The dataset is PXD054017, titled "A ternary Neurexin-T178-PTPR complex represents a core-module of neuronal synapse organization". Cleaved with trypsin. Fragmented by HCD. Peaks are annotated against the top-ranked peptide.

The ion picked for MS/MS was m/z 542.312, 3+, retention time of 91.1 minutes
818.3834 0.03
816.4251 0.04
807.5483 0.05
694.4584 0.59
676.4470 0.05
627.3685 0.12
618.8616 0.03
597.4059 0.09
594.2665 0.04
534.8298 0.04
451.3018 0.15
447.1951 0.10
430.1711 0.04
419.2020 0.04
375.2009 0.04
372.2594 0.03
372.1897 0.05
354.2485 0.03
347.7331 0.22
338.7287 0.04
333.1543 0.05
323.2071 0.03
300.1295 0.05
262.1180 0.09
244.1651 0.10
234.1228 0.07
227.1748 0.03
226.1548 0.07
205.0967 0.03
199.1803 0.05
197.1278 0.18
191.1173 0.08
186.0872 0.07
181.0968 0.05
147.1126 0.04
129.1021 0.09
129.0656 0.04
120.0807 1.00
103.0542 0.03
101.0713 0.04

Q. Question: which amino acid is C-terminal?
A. That is lysine (K).

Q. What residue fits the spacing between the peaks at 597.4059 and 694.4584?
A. For a gap of 97.0525, the match is proline (P), with residue mass 97.0528.

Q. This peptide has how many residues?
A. Its length is 14 residues.

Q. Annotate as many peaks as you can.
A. 147.1126 y1, 244.1651 y2, 372.2594 y3, 597.4059 y5, 694.4584 y6, 347.7331 y6 2+, 807.5483 y7, 534.8298 y9 2+, 627.3685 y11 2+, 372.1897 b3, 818.3834 b7, 129.1021 y1-H2O, 226.1548 y2-H2O, 354.2485 y3-H2O, 618.8616 y11-NH3 2+, 197.1278 a2, 186.0872 int(GQ), 205.0967 int(FG), 234.1228 int(NF-CO), 262.1180 int(NF), 300.1295 int(GQN), 323.2071 int(PPK), 333.1543 int(FGQ), 375.2009 int(NFI), 447.1951 int(FGQN), 451.3018 int(PPKK), 101.0713 Q immonium, 120.0807 F immonium

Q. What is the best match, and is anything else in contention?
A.
1) [Gln->pyro-Glu]-QIFGQNFIPPKKPK (firm, 99%)

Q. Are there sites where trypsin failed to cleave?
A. Uncut after K11; total 1.